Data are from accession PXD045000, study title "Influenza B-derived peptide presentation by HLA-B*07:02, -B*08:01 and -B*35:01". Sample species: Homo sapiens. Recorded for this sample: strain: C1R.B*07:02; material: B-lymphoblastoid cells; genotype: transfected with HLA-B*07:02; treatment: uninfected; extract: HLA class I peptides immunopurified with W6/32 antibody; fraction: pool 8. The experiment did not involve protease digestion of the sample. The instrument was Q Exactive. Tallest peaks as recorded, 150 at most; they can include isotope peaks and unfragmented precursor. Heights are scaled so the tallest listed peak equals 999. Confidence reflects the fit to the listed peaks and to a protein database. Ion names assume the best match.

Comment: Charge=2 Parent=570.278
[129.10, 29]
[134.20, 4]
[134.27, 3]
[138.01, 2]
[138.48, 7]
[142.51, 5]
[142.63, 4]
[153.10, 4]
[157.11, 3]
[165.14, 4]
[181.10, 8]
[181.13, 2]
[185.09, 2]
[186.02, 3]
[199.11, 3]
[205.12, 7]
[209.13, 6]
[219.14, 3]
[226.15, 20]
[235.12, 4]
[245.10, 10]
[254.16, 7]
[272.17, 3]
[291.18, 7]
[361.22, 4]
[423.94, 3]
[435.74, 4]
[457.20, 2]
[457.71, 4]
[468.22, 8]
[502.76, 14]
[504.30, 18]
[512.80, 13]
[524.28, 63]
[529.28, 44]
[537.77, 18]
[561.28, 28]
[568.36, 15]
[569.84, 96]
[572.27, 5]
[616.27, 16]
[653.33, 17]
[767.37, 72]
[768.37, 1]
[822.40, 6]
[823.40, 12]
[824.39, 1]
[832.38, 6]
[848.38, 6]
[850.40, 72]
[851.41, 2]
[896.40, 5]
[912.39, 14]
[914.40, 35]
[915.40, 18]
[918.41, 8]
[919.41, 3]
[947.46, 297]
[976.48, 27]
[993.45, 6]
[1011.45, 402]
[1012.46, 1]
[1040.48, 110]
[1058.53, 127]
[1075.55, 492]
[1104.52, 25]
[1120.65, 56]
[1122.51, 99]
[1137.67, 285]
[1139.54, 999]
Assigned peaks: [(205.12, "y2"), (361.22, "y3"), (524.28, "y4"), (653.33, "y5"), (767.37, "y6"), (914.40, "y7"), (457.71, "y7²⁺"), (1011.45, "y8"), (226.15, "b2"), (468.22, "b7²⁺"), (850.40, "y7-CH4SO"), (947.46, "y8-CH4SO"), (993.45, "y8-H2O"), (209.13, "b2-NH3"), (918.41, "b7-NH3"), (561.28, "precursor-H2O²⁺"), (768.37, "y6 M+1"), (851.41, "y7-CH4SO M+1"), (919.41, "b7-NH3 M+1"), (1012.46, "y8 M+1")]
Peptide call: KPM[Oxidation]NEYRSV, near certain, 99%
PTMs: oxidation on M3
Calculated monoisotopic mass: 1138.5441 Da
Matched intensity: 28%
Backbone bonds with an ion: 7 of 8
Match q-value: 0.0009
Protein: Dedicator of cytokinesis protein 2 (DOCK2, Q92608)
Position in protein: 471-479
Organism: Homo sapiens
Observed mass: 1138.541 Da